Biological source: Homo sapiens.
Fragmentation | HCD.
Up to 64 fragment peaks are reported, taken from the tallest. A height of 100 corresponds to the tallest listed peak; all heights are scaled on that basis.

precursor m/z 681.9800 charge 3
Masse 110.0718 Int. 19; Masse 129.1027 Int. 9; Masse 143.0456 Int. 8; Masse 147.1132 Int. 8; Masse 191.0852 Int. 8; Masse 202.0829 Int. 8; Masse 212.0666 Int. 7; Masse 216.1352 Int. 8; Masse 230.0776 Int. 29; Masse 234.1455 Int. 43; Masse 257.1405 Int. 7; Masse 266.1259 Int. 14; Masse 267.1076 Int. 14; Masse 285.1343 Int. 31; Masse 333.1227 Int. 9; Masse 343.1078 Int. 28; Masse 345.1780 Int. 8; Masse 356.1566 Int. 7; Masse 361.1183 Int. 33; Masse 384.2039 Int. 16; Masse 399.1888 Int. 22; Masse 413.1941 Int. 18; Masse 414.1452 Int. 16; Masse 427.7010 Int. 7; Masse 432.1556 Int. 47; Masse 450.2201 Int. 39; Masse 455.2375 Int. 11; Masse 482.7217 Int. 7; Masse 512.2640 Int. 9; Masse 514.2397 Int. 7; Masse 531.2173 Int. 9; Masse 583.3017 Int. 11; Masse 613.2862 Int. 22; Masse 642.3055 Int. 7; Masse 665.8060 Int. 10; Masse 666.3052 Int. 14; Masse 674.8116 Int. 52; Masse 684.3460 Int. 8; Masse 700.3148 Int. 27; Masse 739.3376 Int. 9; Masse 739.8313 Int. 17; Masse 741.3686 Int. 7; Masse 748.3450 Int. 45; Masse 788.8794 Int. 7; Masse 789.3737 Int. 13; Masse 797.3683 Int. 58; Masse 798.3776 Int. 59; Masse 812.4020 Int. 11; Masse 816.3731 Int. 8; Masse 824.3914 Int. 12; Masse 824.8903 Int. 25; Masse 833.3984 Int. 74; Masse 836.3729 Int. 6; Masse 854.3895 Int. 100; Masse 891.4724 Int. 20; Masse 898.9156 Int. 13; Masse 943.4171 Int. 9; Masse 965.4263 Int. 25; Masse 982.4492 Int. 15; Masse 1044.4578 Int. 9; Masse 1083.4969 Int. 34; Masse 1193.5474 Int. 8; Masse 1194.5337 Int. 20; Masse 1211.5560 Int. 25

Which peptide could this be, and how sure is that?
SGSM[+15.9949]AVFHQTQGPSYSESK, probability 0.99

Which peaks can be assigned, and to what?
110.0718 [immonium H]; 129.1027 [y1-H2O]; 147.1132 [y1]; 216.1352 [y2-H2O]; 234.1455 [y2]; 257.1405 [int(FH-CO)]; 266.1259 [int(HQ)]; 285.1343 [int(FH)]; 345.1780 [y3-H2O]; 361.1183 [b4-H2O]; 384.2039 [int(VFH)]; 399.1888 [y7²⁺]; 413.1941 [int(FHQ)]; 427.7010 [y8²⁺]; 432.1556 [b5-H2O]; 450.2201 [y4]; 455.2375 [int(AVFH)]; 482.7217 [y9-H2O²⁺]; 512.2640 [int(VFHQ)]; 514.2397 [int(FHQT)]; 613.2862 [y5]; 665.8060 [y12-H2O²⁺]; 666.3052 [y12-H2O²⁺ 13C]; 674.8116 [y12²⁺]; 700.3148 [y6]; 739.3376 [y13-H2O²⁺]; 739.8313 [y13-NH3²⁺]; 748.3450 [y13²⁺]; 788.8794 [y14-H2O²⁺]; 789.3737 [y14-NH3²⁺]; 797.3683 [y7]; 798.3776 [y7 13C]; 824.3914 [y15-H2O²⁺]; 824.8903 [y15-NH3²⁺]; 833.3984 [y15²⁺]; 836.3729 [y8-H2O]; 854.3895 [y8]; 943.4171 [b9-H2O]; 965.4263 [y9-NH3]; 982.4492 [y9]; 1044.4578 [b10-H2O]; 1083.4969 [y10]; 1193.5474 [y11-H2O]; 1194.5337 [y11-NH3]; 1211.5560 [y11]

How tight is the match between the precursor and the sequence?
The error is +8.7 ppm, given a calculated m/z of 681.9741.

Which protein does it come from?
Poliovirus receptor (PVR, P15151), residues 72 to 90.